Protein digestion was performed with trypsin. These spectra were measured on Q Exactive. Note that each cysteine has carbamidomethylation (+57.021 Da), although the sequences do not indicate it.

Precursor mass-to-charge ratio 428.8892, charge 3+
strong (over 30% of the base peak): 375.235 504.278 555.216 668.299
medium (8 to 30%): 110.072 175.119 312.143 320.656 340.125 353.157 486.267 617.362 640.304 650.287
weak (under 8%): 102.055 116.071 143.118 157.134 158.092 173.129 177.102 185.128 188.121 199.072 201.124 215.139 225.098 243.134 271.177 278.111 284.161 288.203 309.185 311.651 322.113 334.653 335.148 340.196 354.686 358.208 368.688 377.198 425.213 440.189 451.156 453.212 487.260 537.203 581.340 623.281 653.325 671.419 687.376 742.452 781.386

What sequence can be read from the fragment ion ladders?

The 3+ precursor at m/z 428.8892 corresponds to a neutral mass of 1283.646 Da.

With water plus a proton (19.018) as the starting point, the y ladder from the C-terminus reads:
y1 175.119: +156.101 = R
y2 288.203: +113.084 = L/I
y3 375.235: +87.032 = S
y4 504.278: +129.043 = E
y5 617.362: +113.084 = L/I
Last y -> MH+ (whole peptide): 667.29 = residues left unassigned

b series, reading in from the N-terminus, initial value a proton (1.007):
b 353.157: +352.150 = residues left unassigned
b 440.189: +87.032 = S
b 555.216: +115.027 = D
b 668.299: +113.083 = L/I
b 781.386: +113.087 = L/I

Reading, N- to C-terminus: [352.150 Da]SDLLESLR (unresolved stretches are given as masses). Any L could be I.

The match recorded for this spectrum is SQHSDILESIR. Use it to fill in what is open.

SQH weighs 352.150, for the gap of 352.150.
Whole peptide: calculated 1283.647 Da, measured 1283.646.

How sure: 99%
Fragment assignments: 102.055 -> imm E, 110.072 -> imm H, 158.092 -> y1-NH3, 173.129 -> internal SI-CO, 175.119 -> y1, 188.121 -> y3++, 199.072 -> b2-NH3, 201.124 -> internal SI, 215.139 -> internal LE-CO, 225.098 -> internal HS, 243.134 -> internal LE, 271.177 -> y2-NH3, 278.111 -> b5++, 288.203 -> y2, 309.185 -> y5++, 322.113 -> internal HSD-H2O, 334.653 -> b6++, 335.148 -> b3-H2O, 340.125 -> internal HSD, 353.157 -> b3, 358.208 -> y3-NH3, 375.235 -> y3, 440.189 -> b4, 453.212 -> internal HSDI, 486.267 -> y4-H2O, 504.278 -> y4, 537.203 -> b5-H2O, 555.216 -> b5, 617.362 -> y5, 640.304 -> a6, 650.287 -> b6-H2O, 668.299 -> b6, 781.386 -> b7